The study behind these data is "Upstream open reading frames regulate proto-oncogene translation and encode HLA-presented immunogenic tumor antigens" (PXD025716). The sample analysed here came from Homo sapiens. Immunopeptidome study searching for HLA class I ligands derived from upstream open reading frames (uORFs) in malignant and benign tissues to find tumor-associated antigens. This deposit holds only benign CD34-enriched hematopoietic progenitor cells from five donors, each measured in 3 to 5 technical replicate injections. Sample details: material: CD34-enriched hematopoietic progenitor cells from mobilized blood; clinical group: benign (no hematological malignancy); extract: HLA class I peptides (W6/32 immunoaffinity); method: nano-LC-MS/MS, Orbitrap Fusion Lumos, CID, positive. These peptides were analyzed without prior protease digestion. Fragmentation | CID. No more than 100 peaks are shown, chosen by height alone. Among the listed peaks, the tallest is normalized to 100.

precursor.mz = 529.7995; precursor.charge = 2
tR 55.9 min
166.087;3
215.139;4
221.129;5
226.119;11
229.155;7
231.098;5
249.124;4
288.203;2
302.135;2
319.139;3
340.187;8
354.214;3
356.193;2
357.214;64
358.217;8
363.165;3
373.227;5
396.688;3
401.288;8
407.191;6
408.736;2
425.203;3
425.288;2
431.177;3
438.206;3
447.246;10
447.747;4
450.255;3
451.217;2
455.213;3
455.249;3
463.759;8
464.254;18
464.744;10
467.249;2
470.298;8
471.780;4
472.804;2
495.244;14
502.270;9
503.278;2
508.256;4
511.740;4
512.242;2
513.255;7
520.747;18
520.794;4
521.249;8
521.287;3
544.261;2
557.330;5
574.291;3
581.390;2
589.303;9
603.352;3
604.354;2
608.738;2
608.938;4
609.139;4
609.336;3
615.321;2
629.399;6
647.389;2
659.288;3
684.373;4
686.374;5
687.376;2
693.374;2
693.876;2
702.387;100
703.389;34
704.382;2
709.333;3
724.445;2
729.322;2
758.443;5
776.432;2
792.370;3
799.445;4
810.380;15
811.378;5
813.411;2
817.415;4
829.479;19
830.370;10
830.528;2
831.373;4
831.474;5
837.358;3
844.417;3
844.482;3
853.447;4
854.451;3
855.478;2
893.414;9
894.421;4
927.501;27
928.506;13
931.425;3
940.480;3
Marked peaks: 357.214 (y3); 470.298 (y4); 557.330 (y5); 686.374 (y6); 817.415 (y7); 373.227 (b3); 502.270 (b4); 589.303 (b5); 702.387 (b6); 799.445 (b7); 927.501 (b8); 464.254 (b8++); 340.187 (y3-NH3); 684.373 (b6-H2O); 455.249 (b8-H2O++); 520.794 (prec-H2O++); 521.287 (prec-NH3++); 226.119 (PQ internal); 358.217 (y3 M+1); 503.278 (b4 M+1); 687.376 (y6 M+1); 703.389 (b6 M+1); 928.506 (b8 M+1)
Match: KIMESLPQI [almost certain]
Mods: none
Chemical formula: C47H83N11O14S
Theoretical neutral mass: 1057.5842 Da
Error: +0.3 ppm
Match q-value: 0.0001
Species: Homo sapiens
Likely also present: TFTFSHATF/2 at m/z 529.75, with 166.087 (y1); 249.124 (b2); 709.333 (y6); 792.370 (b7); 810.380 (y7); 893.414 (b8)